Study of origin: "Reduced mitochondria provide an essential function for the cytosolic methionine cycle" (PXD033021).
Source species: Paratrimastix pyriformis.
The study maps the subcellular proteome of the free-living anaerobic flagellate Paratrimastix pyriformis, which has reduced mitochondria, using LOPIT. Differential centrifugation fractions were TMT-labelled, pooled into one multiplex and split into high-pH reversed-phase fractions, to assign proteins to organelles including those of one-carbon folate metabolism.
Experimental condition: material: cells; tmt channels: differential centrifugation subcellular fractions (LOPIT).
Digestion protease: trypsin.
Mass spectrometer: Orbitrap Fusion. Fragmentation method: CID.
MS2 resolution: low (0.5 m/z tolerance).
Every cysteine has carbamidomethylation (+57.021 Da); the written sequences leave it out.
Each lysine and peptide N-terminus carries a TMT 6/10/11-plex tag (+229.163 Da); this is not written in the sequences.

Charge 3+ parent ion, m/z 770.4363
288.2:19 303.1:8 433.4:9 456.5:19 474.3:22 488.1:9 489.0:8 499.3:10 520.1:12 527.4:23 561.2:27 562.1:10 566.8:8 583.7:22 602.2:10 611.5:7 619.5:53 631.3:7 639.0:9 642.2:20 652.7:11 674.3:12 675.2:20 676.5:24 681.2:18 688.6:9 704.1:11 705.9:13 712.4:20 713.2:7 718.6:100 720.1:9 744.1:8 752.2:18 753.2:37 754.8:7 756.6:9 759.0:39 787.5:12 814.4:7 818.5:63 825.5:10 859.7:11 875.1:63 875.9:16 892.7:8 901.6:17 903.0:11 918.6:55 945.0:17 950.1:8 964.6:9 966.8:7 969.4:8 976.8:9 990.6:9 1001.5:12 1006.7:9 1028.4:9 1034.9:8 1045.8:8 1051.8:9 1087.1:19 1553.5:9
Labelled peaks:
- 288.2: y2
- 474.3: y4
- 561.2: y5
- 674.3: y6
- 787.5: y7
- 1001.5: y9
- 499.3: b3
- 583.7: b10++
- 619.5: b11++
- 712.4: b13++
- 818.5: b15++
- 875.1: b16++
- 918.6: b17++
- 964.6: b8-H2O
- 753.2: b14-H2O++
- 945.0: b18-H2O++
- 562.1: y5 13C
Ranking:
* LGVPEADAALAADVLISADLR [90%]
Modifications: only the fixed ones
Chemical formula: C99[13C]4H174N25[15N]O33
Calculated monoisotopic mass: 2308.2841 Da
Bond coverage: 10 of 20
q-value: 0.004
Species: Paratrimastix pyriformis
Residues whose order the peaks leave open: L1-V3, P4-L10, A18-D19, L20-R21